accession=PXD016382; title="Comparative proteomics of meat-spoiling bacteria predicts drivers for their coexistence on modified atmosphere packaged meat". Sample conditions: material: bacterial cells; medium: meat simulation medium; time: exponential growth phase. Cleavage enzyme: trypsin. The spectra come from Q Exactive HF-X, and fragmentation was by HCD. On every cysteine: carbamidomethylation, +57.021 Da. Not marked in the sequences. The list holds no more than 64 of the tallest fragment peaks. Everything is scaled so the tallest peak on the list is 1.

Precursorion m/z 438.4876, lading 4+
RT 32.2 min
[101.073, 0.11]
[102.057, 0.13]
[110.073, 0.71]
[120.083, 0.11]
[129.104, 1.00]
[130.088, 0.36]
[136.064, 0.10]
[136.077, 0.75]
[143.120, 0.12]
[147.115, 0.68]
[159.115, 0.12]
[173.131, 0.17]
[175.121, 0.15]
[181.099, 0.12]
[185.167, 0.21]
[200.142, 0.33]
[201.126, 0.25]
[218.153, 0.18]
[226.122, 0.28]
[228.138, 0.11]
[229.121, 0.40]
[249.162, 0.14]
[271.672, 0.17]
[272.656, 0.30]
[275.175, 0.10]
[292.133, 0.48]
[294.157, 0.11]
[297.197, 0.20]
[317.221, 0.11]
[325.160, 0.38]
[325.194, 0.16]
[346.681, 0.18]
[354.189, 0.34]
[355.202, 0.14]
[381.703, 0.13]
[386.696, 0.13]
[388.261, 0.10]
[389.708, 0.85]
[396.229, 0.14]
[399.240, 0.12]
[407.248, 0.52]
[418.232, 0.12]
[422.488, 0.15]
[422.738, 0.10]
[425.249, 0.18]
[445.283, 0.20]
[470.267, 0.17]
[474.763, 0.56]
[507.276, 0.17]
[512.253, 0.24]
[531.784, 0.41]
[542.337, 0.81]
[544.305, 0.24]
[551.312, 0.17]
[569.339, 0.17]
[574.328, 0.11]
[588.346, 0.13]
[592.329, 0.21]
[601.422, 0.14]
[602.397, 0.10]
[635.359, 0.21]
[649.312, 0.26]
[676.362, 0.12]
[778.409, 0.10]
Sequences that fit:
* HGVIHYAVANM(ox)PGAVAK: firm
Calculated mass: 1749.8985 Da; Precursor error: +13.0 ppm; Backbone bonds with an ion: 13 of 16; Precursor neutral mass: 1749.921 Da
Fragment assignments: [(129.10, "y(1)-H2O"), (389.71, "b(7)++"), (542.34, "y(6)"), (136.08, "immonium Y"), (110.07, "immonium H"), (147.12, "y(1)"), (474.76, "b(9)++"), (407.25, "b(4)"), (531.78, "b(10)++"), (130.09, "y(1)-NH3"), (354.19, "b(6)++"), (200.14, "y(2)-H2O"), (272.66, "b(5)++"), (226.12, "int(PGA)"), (201.13, "y(2)-NH3"), (544.31, "b(5)"), (445.28, "y(5)"), (218.15, "y(2)"), (271.67, "y(6)++"), (325.19, "int(PGAV)"), (422.49, "precursor-CH4SO++++"), (396.23, "int(PGAVA)"), (159.12, "y(3)++"), (228.14, "int(GAV)"), (294.16, "b(3)"), (317.22, "y(3)"), (388.26, "y(4)"), (422.74, "precursor-CH4SO++++ iso1"), (778.41, "b(7)")]